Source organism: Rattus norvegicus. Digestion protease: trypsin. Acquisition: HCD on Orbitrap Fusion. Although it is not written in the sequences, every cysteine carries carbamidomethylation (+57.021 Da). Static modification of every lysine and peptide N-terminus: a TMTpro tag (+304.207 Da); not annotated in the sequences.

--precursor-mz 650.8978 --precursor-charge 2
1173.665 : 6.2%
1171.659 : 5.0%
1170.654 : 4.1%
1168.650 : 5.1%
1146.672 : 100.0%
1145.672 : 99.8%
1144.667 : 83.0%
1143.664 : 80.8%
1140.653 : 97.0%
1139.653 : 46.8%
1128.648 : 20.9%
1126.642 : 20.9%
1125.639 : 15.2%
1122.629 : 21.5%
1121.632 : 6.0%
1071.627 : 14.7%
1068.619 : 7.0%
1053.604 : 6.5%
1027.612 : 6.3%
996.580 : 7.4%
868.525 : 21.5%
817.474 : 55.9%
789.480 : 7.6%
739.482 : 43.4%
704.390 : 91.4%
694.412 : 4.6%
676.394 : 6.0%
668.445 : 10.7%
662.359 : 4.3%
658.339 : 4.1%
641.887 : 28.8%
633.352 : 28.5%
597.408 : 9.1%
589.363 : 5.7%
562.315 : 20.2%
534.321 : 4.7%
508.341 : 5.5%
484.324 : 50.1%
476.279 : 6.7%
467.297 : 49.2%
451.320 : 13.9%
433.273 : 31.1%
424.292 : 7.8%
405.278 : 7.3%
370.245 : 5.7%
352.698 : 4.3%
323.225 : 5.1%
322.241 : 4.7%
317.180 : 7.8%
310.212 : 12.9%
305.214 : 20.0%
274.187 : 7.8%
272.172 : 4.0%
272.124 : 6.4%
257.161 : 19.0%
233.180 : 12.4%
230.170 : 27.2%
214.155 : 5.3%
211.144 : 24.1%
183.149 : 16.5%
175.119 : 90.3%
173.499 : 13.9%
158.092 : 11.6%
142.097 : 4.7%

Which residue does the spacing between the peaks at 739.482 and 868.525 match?
Observed 129.043, residue mass 129.043, matched to glutamate (E).

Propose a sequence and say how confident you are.
QEAAIPLVR
How sure: very high

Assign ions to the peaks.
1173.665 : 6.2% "n/a"
1171.659 : 5.0% "n/a"
1170.654 : 4.1% "n/a"
1168.650 : 5.1% "n/a"
1146.672 : 100.0% "n/a"
1145.672 : 99.8% "n/a"
1144.667 : 83.0% "n/a"
1143.664 : 80.8% "n/a"
1140.653 : 97.0% "n/a"
1139.653 : 46.8% "n/a"
1128.648 : 20.9% "n/a"
1126.642 : 20.9% "n/a"
1125.639 : 15.2% "n/a"
1122.629 : 21.5% "n/a"
1121.632 : 6.0% "n/a"
1071.627 : 14.7% "n/a"
1068.619 : 7.0% "n/a"
1053.604 : 6.5% "n/a"
1027.612 : 6.3% "b7"
996.580 : 7.4% "n/a"
868.525 : 21.5% "y8"
817.474 : 55.9% "b5"
789.480 : 7.6% "a5"
739.482 : 43.4% "y7"
704.390 : 91.4% "b4"
694.412 : 4.6% "n/a"
676.394 : 6.0% "a4"
668.445 : 10.7% "y6"
662.359 : 4.3% "n/a"
658.339 : 4.1% "n/a"
641.887 : 28.8% "n/a"
633.352 : 28.5% "b3"
597.408 : 9.1% "y5"
589.363 : 5.7% "n/a"
562.315 : 20.2% "b2"
534.321 : 4.7% "a2"
508.341 : 5.5% "n/a"
484.324 : 50.1% "y4"
476.279 : 6.7% "n/a"
467.297 : 49.2% "y4-NH3"
451.320 : 13.9% "n/a"
433.273 : 31.1% "b1"
424.292 : 7.8% "n/a"
405.278 : 7.3% "a1"
370.245 : 5.7% "y7++"
352.698 : 4.3% "n/a"
323.225 : 5.1% "n/a"
322.241 : 4.7% "n/a"
317.180 : 7.8% "n/a"
310.212 : 12.9% "int PLV"
305.214 : 20.0% "tag ion"
274.187 : 7.8% "y2"
272.172 : 4.0% "n/a"
272.124 : 6.4% "int EAA"
257.161 : 19.0% "y2-NH3"
233.180 : 12.4% "n/a"
230.170 : 27.2% "n/a"
214.155 : 5.3% "n/a"
211.144 : 24.1% "int IP"
183.149 : 16.5% "int IP-CO"
175.119 : 90.3% "y1"
173.499 : 13.9% "n/a"
158.092 : 11.6% "y1-NH3"
142.097 : 4.7% "n/a"

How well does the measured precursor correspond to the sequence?
Calculation gives m/z 650.8990, hence an error of -1.9 ppm.

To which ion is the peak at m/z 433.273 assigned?
The peak at m/z 433.273 is the ion b1, which here means the first residue (Q), charge 1+.

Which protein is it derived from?
Ras GTPase-activating protein 3 (Rasa3, Q9QYJ2), residues 332 to 340.

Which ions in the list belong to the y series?
y1, y2, y4, y5, y6, y7 and y8.